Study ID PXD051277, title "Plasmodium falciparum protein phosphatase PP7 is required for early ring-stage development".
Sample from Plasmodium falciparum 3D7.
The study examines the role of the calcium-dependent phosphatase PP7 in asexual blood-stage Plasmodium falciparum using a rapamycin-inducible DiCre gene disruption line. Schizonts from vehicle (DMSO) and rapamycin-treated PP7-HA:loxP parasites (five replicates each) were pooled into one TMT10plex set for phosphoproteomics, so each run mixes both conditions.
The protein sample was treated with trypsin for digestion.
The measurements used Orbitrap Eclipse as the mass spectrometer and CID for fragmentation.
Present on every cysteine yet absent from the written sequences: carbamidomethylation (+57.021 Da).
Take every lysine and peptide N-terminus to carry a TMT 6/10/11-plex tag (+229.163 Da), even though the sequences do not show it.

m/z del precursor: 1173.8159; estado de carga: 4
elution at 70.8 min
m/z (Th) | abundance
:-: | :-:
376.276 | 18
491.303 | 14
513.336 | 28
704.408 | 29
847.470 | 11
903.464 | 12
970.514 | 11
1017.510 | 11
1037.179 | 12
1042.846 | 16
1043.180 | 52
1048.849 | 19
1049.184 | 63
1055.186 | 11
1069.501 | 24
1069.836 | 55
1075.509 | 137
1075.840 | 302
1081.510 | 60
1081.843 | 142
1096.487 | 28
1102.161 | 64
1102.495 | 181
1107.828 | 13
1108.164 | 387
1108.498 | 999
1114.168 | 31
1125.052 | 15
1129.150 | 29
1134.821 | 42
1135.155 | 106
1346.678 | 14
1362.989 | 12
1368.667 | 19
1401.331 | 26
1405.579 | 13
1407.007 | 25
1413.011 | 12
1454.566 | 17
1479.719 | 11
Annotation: 376.276: y1 | 491.303: y2 | 970.514: y6 | 1069.501: y30++++ | 903.464: b6 | 1017.510: b7 | 1362.989: b29+++ | 1401.331: b30+++
Proposed peptide: TSEENINYNSNNSN(+0.98)ENSVQDKKS(+79.97)VEEHNIDDK
Confidence in the match: unlikely, 10%
Alternative assignments: TSEENINYNSNNSNEN(+0.98)SVQDKKS(+79.97)VEEHNIDDK, unlikely, 10%; TSEENINYN(+0.98)SNNSNENSVQDKKS(+79.97)VEEHNIDDK, unlikely, 5%; TSEENINYNSNN(+0.98)SNENSVQDKKS(+79.97)VEEHNIDDK, unlikely, 5%; something unlisted, likely, 70%
Neutral mass: 4691.234 Da